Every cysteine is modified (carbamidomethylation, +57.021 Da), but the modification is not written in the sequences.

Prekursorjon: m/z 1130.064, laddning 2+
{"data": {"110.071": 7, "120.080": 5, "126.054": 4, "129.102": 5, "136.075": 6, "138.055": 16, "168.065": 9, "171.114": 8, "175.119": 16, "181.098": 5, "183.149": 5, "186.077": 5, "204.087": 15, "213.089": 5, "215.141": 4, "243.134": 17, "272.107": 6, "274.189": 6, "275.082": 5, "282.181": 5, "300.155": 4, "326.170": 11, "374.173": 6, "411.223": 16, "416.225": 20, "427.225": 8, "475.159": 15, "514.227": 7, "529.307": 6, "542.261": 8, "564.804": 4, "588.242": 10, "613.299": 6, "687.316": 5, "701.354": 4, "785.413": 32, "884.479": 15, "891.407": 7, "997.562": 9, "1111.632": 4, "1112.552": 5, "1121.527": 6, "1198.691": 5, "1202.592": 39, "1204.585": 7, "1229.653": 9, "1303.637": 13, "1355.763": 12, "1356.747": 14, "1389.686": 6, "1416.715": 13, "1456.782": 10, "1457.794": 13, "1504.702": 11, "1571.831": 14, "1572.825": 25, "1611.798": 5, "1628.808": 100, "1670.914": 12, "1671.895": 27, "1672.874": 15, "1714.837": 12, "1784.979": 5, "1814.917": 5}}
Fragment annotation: 175.119 = y1; 215.141 = a2; 243.134 = b2; 275.082 = internal CGG; 300.155 = internal TPT; 326.170 = internal PDL; 374.173 = b3; 514.227 = b5-H2O; 613.299 = b6-H2O; 891.407 = y8; 1121.527 = prec-NH3²⁺; 1202.592 = y11; 1303.637 = y12; 1416.715 = y13; 1611.798 = y15-NH3; 1628.808 = y15; 1814.917 = y17
Sequence: LEMASVPDLTPTINQLCGGSR, probability 0.90
Modified residues: only the fixed ones | Molecular formula: C94H159N27O33S2 | Theoretical neutral mass: 2258.1035 Da | Matched intensity: 36% | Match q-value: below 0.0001 | Taxon: Bos taurus | Precursor neutral mass: 2258.113 Da

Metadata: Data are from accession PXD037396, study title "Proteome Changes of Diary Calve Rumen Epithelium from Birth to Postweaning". Organism of origin: Bos taurus. The study follows how the rumen epithelium of dairy calves changes in protein make-up from birth to after weaning. Male Holstein calves were sampled at day 0, 30, 60 and 90 of age, five per age. Their rumen epithelium was profiled by label-free shotgun proteomics. Sample conditions: strain: Holstein; material: rumen epithelium. The proteins were cleaved with trypsin. The measurements used Q Exactive HF as the mass spectrometer and HCD for fragmentation.